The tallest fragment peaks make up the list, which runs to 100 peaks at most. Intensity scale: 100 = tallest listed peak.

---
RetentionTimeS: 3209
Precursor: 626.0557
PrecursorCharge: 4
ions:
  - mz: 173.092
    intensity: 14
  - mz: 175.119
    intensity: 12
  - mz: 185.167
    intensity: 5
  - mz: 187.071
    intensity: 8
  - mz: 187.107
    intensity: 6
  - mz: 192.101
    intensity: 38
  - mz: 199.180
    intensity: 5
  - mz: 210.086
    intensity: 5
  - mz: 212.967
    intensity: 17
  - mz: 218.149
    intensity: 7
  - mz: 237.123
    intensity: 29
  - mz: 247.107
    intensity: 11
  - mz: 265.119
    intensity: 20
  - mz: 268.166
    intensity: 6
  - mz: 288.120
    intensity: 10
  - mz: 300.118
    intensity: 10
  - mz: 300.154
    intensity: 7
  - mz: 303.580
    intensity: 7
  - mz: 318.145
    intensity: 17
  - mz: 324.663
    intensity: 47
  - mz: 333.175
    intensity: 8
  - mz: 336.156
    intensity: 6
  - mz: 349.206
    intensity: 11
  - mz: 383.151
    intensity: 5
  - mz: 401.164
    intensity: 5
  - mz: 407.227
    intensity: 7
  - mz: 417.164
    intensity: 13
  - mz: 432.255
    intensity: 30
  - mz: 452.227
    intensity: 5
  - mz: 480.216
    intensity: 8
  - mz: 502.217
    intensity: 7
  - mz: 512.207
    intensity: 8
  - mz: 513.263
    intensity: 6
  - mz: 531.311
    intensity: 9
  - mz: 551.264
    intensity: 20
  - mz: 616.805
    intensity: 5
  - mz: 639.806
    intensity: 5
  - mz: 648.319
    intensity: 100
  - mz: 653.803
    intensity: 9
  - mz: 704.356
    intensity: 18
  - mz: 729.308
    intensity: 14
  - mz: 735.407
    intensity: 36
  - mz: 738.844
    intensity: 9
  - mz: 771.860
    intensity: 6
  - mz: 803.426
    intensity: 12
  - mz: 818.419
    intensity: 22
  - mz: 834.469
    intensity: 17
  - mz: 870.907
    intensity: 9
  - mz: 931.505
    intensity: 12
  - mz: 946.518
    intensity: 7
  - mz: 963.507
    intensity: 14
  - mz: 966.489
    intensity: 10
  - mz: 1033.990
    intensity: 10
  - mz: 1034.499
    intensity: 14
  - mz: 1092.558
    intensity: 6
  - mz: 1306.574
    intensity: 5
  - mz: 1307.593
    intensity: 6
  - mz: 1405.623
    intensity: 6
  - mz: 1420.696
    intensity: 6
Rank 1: YTAVDGEDDKPHEILGIPSDTTK
Match confidence: 0.90
Calculated monoisotopic mass: 2500.1969 Da; Mass error: -1.3 ppm; Bond coverage: 10 of 22; From protein: Receptor-type tyrosine-protein phosphatase delta (PTPRD, A0A3Q1LUB1); Protein positions: 649-671
Explained peaks:
| m/z | ion |
|---|---|
| 349.206 | y3 |
| 551.264 | y5 |
| 648.319 | y6 |
| 324.663 | y6++ |
| 818.419 | y8 |
| 931.505 | y9 |
| 1033.990 | y19++ |
| 265.119 | b2 |
| 336.156 | b3 |
| 729.308 | b13++ |
| 870.907 | b16++ |
| 247.107 | b2-H2O |
| 318.145 | b3-H2O |
| 237.123 | a2 |
| 173.092 | int(TA) |
| 187.071 | int(GE) |
| 268.166 | int(GIP) |
| 300.118 | int(PSD) |
| 401.164 | int(VDGE) |
| 1034.499 | y19++ iso1 |
Likely also present: TGEEVGFVVDAK (2+), giving y2 218.149, b3 288.120, y3 333.175, y5 531.311, y8 834.469, y9 963.507, y10 1092.558

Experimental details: This one is from Bos taurus. Experimental condition: strain: German Holstein; material: kidney cortex and medulla; medium: total mixed ration, 15% crude protein. For digestion, trypsin was used. Data acquired on Q Exactive HF.